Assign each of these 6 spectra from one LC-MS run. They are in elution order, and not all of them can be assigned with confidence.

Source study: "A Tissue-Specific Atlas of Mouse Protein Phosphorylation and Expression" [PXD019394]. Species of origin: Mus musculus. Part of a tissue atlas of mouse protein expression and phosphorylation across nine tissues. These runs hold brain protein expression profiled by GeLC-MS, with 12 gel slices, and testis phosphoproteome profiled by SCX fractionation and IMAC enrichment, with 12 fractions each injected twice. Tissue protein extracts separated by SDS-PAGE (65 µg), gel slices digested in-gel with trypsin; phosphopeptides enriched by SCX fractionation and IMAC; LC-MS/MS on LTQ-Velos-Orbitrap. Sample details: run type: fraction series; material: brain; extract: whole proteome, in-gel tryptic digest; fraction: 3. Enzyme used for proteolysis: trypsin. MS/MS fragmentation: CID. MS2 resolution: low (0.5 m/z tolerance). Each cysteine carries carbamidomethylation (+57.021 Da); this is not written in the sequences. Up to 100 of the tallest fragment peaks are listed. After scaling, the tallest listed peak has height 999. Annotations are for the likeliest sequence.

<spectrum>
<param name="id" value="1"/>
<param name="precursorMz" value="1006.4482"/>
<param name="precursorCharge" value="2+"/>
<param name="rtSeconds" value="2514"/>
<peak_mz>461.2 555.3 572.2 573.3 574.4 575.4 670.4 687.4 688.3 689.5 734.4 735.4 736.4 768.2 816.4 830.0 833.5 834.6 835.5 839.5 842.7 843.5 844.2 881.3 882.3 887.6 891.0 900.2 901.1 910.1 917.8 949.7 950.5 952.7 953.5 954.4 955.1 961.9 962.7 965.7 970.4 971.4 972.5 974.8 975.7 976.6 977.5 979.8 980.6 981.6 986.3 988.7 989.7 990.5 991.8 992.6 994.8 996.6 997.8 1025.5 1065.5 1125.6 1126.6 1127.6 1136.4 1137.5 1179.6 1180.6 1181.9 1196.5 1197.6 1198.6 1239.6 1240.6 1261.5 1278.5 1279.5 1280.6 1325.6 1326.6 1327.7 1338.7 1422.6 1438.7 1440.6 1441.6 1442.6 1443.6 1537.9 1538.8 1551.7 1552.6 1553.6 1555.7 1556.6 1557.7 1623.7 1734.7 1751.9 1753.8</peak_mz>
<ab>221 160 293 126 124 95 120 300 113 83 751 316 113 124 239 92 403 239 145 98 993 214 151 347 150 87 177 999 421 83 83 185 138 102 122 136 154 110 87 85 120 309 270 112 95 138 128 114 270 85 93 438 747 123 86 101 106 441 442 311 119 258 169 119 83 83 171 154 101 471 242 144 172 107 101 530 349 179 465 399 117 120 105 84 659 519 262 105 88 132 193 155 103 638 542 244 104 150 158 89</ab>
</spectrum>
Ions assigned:
mz,ion
461.2,y4
734.4,y6
833.5,y7
996.6,y8
1125.6,y9
1196.5,y10
1325.6,y11
1440.6,y12
1555.7,y13
842.7,y14(2+)
900.2,y15(2+)
949.7,y16(2+)
572.2,b5
687.4,b6
816.4,b7
887.6,b8
1278.5,b11
1438.7,b12
1551.7,b13
1751.9,b15
1422.6,y12-H2O
555.3,b5-NH3
670.4,b6-NH3
1261.5,b11-NH3
1734.7,b15-NH3
1179.6,b10 or y10-NH3
997.8,p-H2O(2+)
573.3,b5+i
688.3,b6+i
735.4,y6+i
834.6,y7+i
1126.6,y9+i
1197.6,y10+i
1279.5,b11+i
1326.6,y11+i
1441.6,y12+i
1552.6,b13+i
1556.6,y13+i
Top candidate: NVDKN[Deamidated]DEAEYVCIAENK
Probability correct: 0.99
PTMs: deamidation on N5

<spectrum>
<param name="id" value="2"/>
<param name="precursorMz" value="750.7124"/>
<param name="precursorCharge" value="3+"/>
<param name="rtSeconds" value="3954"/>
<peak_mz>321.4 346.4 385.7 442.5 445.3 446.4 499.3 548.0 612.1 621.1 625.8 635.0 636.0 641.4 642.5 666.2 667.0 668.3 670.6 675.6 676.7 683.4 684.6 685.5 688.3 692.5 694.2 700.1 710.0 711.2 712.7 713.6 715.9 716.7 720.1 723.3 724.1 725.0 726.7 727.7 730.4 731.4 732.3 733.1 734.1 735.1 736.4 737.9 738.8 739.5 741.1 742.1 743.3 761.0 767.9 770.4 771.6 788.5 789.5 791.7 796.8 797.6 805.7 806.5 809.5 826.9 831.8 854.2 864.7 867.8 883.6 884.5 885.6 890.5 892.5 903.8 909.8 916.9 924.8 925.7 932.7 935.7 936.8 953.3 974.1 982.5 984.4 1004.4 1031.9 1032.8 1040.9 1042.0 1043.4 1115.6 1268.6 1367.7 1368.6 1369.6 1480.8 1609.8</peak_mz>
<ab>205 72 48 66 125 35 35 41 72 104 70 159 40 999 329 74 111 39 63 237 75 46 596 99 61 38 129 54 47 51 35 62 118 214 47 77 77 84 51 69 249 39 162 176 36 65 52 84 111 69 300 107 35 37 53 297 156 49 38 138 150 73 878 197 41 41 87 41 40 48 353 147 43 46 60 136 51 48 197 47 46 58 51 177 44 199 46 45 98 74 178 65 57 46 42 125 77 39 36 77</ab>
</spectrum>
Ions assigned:
mz,ion
346.4,y3
445.3,y4
641.4,y6
321.4,y6(2+)
770.4,y7
883.6,y8
982.5,y9
831.8,y14(2+)
924.8,y16(2+)
974.1,y17(2+)
1031.9,y18(2+)
1268.6,b11
635.0,b11(2+)
1367.7,b12
684.6,b12(2+)
1480.8,b13
741.1,b13(2+)
1609.8,b14
805.7,b14(2+)
854.2,b15(2+)
903.8,b16(2+)
953.3,b17(2+)
499.3,b5-H2O
675.6,b12-H2O(2+)
732.3,b13-H2O(2+) or b13-NH3(2+)
796.8,b14-H2O(2+) or b14-NH3(2+)
446.4,y4+i
884.5,y8+i
1368.6,b12+i
Top candidate: STDVNAEIHDWVIEPVVGNR
Probability correct: 0.99
PTMs: none
Specificity: one end was not made by the enzyme

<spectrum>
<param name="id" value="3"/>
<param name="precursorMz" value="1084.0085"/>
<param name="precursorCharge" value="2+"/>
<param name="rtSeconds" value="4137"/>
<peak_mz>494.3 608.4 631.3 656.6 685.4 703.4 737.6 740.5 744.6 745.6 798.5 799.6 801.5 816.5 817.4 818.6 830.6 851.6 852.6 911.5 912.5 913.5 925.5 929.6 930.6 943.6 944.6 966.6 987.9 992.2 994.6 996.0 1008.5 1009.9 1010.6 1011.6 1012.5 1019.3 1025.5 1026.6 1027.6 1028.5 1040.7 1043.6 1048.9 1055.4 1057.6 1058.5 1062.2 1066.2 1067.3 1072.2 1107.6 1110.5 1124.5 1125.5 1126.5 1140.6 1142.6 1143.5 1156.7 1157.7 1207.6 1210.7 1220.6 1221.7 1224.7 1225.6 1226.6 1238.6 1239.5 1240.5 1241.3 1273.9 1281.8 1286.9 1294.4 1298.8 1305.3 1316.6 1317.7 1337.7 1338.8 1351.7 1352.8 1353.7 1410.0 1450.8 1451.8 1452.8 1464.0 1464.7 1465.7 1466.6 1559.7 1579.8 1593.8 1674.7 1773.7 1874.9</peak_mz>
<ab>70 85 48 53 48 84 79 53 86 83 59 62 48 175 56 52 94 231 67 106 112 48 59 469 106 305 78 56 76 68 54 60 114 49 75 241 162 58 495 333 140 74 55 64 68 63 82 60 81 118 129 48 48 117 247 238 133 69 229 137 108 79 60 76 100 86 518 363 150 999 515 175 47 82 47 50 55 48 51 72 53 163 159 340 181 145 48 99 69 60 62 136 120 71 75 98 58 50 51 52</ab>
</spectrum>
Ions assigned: none made
Top candidate: no reliable match

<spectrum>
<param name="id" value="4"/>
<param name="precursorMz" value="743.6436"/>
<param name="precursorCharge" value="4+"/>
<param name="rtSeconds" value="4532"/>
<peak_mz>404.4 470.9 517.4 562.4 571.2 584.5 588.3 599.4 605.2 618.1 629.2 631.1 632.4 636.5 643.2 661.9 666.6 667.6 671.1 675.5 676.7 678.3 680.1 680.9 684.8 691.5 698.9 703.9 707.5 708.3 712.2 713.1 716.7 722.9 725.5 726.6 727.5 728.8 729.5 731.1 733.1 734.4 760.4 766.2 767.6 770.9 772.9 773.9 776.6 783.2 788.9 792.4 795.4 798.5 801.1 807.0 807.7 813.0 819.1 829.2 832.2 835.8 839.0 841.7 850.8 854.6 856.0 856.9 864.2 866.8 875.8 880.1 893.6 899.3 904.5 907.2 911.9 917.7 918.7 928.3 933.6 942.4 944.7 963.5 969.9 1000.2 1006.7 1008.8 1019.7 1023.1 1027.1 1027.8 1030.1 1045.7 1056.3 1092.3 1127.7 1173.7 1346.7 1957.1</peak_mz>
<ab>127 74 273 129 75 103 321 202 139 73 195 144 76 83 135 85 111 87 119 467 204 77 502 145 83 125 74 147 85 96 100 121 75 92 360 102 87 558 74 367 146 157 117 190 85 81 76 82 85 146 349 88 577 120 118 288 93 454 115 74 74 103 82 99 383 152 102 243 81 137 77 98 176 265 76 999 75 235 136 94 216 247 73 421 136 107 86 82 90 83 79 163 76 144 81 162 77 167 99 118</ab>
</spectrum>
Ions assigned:
mz,ion
404.4,y3
517.4,y4
588.3,y5
675.5,y6
917.7,y8
1045.7,y9
636.5,y11(2+)
680.1,y12(2+)
829.2,y23(3+)
798.5,b7
807.0,b15(2+)
850.8,b16(2+)
907.2,b17(2+)
605.2,b17(3+)
963.5,b18(2+)
1027.8,b19(2+)
1092.3,b20(2+)
728.8,b20(3+)
795.4,b22(3+)
819.1,b23(3+)
856.9,b24(3+)
942.4,b26(3+)
841.7,b16-H2O(2+)
918.7,y8+i
Top candidate: RLESSKPPGDVDMSLSLLQEISALQEK isolated at M+1
Probability correct: 0.99
PTMs: none

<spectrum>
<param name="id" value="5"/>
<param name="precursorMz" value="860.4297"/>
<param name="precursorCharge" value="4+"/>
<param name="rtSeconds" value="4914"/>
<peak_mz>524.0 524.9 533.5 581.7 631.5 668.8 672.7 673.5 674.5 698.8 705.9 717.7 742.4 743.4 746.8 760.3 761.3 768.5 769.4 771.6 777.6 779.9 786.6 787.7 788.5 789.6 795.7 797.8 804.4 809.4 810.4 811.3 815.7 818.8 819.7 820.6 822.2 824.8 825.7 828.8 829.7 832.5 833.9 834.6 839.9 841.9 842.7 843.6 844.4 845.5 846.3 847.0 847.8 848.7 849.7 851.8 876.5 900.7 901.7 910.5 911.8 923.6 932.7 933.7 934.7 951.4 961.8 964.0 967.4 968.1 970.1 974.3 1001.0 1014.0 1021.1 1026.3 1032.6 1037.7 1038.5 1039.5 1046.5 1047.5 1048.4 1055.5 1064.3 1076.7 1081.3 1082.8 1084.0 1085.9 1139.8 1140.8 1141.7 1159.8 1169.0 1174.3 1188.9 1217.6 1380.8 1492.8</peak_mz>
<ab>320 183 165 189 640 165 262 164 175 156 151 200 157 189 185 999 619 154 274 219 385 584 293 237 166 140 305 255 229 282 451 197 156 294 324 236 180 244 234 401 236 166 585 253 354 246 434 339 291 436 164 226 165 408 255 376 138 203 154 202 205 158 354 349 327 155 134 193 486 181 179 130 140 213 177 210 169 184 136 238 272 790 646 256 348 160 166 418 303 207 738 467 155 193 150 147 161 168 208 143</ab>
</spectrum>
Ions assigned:
mz,ion
845.5,y17(2+)
967.4,y19(2+)
1047.5,y20(2+)
1082.8,y21(2+)
1139.8,y22(2+)
804.4,b8
1046.5,b10
Top candidate: CAMGITAVEILNACDEAVPAAVDSLSHPAVN[Deamidated]LK isolated at M+1
Probability correct: 0.80
Alternatives: CAMGITAVEILNACDEAVPAAVDSLSHPAVNLK isolated at M+2 (prob. 0.10)

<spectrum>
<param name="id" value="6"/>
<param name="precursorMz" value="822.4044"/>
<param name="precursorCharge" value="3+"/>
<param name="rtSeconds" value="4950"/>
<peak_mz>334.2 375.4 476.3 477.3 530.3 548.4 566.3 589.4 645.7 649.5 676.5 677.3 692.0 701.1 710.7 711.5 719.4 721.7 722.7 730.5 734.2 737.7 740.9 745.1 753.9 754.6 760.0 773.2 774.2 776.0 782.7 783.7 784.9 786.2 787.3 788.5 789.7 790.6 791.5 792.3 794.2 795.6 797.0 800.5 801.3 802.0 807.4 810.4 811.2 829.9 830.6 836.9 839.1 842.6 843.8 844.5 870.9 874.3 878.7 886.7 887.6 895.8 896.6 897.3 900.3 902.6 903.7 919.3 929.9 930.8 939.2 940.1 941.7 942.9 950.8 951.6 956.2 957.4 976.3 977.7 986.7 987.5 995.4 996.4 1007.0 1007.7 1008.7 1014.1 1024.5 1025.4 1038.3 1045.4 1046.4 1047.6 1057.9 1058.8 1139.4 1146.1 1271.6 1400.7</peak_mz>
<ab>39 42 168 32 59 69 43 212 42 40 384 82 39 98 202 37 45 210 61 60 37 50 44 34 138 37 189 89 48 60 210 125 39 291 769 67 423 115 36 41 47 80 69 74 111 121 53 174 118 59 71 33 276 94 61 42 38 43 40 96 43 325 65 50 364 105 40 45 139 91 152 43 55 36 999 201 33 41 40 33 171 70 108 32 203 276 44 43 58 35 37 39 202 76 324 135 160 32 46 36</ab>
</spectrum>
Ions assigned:
mz,ion
476.3,y4
589.4,y5
676.5,y6
789.7,y7
902.6,y8
710.7,y13(2+)
786.2,y14(2+)
842.6,y15(2+)
900.3,y16(2+)
950.8,y17(2+)
1007.0,y18(2+)
1057.9,y19(2+)
1139.4,y20(2+)
566.3,b5
1046.4,b9
1271.6,b12
1400.7,b13
701.1,b13(2+)
839.1,b15(2+)
895.8,b16(2+)
939.2,b17(2+)
995.4,b18(2+)
548.4,b5-H2O
649.5,b6-H2O
886.7,b16-H2O(2+)
986.7,b18-H2O(2+)
782.7,b14(2+) or b7
477.3,y4+i
677.3,y6+i
790.6,y7+i
903.7,y8+i
Top candidate: TSYTLTDLEPGAEYIISITAER + a sodium ion in place of a proton (+21.982 Da) (site open)
Probability correct: 0.90